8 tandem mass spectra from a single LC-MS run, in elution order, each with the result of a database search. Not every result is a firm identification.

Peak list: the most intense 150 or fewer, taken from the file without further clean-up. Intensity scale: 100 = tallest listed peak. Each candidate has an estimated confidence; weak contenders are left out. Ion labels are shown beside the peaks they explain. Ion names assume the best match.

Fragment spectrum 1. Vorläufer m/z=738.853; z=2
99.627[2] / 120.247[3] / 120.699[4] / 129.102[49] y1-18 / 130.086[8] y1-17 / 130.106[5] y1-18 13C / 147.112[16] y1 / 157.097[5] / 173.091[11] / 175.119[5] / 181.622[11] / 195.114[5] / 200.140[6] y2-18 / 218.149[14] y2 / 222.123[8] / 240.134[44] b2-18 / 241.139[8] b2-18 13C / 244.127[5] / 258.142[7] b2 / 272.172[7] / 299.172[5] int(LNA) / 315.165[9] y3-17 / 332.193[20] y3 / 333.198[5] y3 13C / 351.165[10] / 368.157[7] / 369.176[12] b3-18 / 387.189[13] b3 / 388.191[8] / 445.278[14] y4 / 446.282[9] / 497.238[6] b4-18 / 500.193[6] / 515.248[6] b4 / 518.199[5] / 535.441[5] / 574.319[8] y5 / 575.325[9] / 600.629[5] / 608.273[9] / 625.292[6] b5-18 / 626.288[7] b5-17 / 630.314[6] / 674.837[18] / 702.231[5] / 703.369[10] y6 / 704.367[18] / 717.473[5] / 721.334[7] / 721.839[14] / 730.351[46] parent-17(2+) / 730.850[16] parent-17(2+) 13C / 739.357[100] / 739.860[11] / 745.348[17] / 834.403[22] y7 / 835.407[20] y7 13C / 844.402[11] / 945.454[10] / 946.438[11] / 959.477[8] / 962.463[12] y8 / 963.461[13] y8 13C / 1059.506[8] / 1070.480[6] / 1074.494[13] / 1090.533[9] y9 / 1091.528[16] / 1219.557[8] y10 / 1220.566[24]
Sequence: EKEQQMEELNAK
Reliability: near certain, 99%
Mods: none; Theoretical neutral mass: 1475.6926 Da; Explained intensity: 49%; Backbone bonds with an ion: 10 of 11

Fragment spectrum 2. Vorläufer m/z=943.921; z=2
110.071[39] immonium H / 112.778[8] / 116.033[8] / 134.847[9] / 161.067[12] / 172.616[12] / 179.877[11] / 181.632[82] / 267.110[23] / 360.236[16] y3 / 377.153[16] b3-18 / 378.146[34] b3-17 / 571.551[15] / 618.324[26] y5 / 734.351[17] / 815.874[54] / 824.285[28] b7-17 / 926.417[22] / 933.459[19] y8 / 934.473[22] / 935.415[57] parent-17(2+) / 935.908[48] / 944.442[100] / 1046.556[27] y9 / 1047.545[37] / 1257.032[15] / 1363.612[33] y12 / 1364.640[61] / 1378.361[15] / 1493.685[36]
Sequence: QEHESDDLSIDEEKGR
Reliability: very likely, 90%
Mods: none; Theoretical neutral mass: 1885.8290 Da; Explained intensity: 33%; Backbone bonds with an ion: 5 of 15

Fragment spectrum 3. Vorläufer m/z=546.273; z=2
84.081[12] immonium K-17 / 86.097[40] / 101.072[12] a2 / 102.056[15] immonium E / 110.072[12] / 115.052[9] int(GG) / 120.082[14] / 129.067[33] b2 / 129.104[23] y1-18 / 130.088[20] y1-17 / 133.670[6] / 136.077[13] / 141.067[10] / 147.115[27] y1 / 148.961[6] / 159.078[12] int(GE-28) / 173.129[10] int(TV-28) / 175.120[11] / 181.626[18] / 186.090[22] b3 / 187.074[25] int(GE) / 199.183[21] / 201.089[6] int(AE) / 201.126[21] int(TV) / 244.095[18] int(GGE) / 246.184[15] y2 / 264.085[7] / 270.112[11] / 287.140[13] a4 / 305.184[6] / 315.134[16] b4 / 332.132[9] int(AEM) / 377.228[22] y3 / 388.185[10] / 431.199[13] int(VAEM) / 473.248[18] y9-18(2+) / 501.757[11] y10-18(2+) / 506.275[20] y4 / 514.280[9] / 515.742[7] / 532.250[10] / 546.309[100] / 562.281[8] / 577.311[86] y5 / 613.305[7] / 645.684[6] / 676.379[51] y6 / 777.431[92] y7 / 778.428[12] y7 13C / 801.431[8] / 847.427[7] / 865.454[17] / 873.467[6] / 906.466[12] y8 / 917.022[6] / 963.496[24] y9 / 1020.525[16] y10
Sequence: AGGETVAEMVK
Reliability: near certain, 99%
Mods: none; Theoretical neutral mass: 1090.5329 Da; Explained intensity: 65%; Backbone bonds with an ion: 10 of 10

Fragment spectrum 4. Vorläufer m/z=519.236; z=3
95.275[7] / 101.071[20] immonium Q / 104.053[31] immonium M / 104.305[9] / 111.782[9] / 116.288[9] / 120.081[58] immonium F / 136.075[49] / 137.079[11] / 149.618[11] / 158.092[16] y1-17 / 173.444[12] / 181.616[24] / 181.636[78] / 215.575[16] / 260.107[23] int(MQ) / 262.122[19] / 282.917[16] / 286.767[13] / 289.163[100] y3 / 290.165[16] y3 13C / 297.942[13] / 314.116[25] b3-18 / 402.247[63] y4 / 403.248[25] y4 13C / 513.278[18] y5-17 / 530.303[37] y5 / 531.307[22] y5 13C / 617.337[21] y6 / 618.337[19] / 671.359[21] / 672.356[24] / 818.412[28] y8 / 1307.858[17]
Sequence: EAMQMFNSSQIGGR
Reliability: very likely, 90%
Mods: none; Theoretical neutral mass: 1554.6919 Da; Explained intensity: 57%; Backbone bonds with an ion: 5 of 13

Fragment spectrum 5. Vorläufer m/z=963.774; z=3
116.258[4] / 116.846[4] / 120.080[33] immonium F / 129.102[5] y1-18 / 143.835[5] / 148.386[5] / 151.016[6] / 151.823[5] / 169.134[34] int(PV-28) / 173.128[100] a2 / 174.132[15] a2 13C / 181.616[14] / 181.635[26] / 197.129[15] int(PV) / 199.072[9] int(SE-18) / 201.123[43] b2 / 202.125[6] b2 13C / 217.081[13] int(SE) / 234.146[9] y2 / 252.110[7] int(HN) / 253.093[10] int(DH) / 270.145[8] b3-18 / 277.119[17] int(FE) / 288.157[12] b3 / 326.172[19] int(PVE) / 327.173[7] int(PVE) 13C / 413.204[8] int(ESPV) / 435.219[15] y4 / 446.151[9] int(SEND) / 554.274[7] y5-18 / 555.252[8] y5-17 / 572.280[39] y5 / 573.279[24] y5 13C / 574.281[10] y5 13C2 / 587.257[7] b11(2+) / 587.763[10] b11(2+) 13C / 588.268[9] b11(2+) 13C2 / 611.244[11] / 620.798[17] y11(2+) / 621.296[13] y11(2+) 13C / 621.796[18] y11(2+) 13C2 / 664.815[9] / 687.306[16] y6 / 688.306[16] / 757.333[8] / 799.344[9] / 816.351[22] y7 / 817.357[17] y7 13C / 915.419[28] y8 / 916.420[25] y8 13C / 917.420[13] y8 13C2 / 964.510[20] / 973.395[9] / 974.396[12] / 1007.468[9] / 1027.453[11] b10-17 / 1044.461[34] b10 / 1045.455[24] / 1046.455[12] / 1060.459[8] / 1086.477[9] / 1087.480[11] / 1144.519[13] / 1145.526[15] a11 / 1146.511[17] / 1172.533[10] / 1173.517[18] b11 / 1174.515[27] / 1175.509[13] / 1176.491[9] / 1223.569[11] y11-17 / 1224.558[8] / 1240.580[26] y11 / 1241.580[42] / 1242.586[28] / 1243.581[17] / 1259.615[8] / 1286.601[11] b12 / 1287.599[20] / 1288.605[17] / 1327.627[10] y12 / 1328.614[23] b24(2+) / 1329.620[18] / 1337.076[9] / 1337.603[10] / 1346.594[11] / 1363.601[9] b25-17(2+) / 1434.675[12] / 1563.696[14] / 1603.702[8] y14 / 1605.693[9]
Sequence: SLSENDAGRNELFESPVEVEDHNSSK
Reliability: near certain, 99%
Mods: none; Theoretical neutral mass: 2888.3060 Da; Explained intensity: 61%; Backbone bonds with an ion: 13 of 25; Source protein: (thale cress) hypothetical protein (At2g30710, A0A178VNP5)

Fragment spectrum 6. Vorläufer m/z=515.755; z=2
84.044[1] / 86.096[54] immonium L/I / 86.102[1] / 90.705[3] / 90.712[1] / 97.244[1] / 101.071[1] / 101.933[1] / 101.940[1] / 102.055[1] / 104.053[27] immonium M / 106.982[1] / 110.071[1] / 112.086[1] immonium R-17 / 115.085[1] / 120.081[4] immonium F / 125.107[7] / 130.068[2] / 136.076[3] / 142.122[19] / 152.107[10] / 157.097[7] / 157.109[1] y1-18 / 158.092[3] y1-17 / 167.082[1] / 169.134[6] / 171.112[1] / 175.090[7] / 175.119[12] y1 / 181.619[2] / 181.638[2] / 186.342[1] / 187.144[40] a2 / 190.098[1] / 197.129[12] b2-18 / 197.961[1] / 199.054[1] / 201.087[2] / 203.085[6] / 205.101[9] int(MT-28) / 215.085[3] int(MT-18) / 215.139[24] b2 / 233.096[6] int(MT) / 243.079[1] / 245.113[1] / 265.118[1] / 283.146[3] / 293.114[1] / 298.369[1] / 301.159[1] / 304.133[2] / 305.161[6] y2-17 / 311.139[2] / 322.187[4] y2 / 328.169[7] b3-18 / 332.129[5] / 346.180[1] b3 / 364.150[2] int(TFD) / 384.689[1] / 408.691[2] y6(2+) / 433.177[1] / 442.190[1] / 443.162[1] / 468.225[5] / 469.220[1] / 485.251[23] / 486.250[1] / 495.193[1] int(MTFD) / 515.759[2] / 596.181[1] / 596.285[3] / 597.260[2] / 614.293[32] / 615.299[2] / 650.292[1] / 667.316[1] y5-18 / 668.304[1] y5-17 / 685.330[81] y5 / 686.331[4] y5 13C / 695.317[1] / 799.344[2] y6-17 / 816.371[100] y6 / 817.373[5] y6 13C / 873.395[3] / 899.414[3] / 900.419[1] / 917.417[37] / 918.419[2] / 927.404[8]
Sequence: TLMTFDFR
Reliability: likely, 65%

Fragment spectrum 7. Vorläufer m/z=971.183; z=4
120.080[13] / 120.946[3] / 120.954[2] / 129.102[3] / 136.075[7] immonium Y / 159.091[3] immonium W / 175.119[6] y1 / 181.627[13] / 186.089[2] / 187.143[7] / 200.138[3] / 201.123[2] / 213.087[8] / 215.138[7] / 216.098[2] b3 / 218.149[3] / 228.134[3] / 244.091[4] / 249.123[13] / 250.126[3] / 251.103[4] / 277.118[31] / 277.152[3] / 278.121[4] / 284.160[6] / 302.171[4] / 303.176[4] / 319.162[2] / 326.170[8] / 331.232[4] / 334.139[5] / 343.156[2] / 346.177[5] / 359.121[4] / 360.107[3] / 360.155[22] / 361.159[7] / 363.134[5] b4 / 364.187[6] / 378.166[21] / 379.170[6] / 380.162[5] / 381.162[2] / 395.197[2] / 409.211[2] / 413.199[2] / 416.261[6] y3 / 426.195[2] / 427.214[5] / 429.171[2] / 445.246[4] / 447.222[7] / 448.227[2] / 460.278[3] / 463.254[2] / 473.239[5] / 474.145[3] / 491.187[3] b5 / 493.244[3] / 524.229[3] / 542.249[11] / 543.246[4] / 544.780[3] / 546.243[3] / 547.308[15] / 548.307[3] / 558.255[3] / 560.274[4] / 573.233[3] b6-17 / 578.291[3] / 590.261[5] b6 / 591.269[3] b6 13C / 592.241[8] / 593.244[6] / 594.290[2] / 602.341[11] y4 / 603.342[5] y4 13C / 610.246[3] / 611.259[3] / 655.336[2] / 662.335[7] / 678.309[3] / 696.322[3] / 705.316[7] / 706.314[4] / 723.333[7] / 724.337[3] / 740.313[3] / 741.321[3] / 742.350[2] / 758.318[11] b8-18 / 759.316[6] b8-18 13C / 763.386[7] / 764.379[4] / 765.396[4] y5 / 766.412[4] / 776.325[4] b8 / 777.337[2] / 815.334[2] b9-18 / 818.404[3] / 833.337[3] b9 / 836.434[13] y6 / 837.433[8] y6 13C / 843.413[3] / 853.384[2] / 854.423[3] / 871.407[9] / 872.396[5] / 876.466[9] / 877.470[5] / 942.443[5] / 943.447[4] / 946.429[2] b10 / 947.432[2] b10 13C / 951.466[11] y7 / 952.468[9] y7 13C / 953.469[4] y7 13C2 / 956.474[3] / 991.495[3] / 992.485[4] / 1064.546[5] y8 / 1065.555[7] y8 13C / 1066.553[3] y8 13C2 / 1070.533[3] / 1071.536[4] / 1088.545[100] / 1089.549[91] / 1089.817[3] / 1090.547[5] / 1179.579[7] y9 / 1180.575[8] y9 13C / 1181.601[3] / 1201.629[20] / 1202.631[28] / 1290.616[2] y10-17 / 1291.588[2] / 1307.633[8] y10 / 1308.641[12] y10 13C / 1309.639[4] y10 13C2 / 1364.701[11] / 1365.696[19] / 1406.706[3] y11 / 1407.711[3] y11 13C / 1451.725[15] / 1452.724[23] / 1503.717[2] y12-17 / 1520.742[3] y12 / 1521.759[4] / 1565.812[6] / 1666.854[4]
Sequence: TGGM(ox)QVDAGINDEDAGDANEGTNLNVQDIDAYWLQR
Reliability: very likely, 90%
Mods: oxidation on M4; Theoretical neutral mass: 3880.7082 Da; Explained intensity: 20%; Backbone bonds with an ion: 18 of 35
Further peaks fit a co-eluting peptide: FETLSYLPDLTDSELAK, charge 2, m/z 971.49; its peaks: y2 218.15, b2 277.12, y3 331.23, b3 378.17, y4 460.28, y5 547.31, y6 662.34, y7 763.39, b7 854.42, y8 876.47, y9 991.50, y10 1088.55, y11 1201.63, y13 1451.73

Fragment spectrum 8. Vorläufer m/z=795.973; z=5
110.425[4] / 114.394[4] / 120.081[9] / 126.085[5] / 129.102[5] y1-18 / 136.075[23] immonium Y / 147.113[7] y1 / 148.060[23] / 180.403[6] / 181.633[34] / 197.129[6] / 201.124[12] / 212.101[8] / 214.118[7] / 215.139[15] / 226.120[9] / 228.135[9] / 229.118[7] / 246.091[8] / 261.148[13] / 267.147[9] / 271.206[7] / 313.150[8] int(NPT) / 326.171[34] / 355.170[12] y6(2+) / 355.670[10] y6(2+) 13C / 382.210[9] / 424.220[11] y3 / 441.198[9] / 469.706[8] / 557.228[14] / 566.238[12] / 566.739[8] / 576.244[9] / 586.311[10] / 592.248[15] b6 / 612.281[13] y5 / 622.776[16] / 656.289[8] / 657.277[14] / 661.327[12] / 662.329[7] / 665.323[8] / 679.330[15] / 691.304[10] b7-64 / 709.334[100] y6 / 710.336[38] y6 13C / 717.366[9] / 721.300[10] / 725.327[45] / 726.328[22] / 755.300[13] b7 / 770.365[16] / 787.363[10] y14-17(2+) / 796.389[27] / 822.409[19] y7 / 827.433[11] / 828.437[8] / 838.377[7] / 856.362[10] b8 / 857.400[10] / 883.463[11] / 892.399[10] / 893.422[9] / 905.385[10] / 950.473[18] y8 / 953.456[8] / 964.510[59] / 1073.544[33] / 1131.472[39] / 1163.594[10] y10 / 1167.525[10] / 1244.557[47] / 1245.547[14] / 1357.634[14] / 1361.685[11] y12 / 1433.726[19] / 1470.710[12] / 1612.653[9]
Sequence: M(ox)GGTTQYTVNNQM(ox)VNATLMNIADNPTNVQLPGMYNK
Reliability: long shot, 35%
Competing matches: M(ox)GGTTQYTVNNQMVNATLM(ox)NIADNPTNVQLPGMYNK [long shot, 30%]; MGGTTQYTVNNQM(ox)VNATLM(ox)NIADNPTNVQLPGMYNK [long shot, 25%]

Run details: The sample comes from Arabidopsis thaliana. Conditions of this sample: genotype: DCS3 overexpression (HA tag); treatment: immunoprecipitation bait DCS3 (HA tag). The sample was digested using trypsin. Which instrument and fragmentation? Orbitrap Fusion and HCD.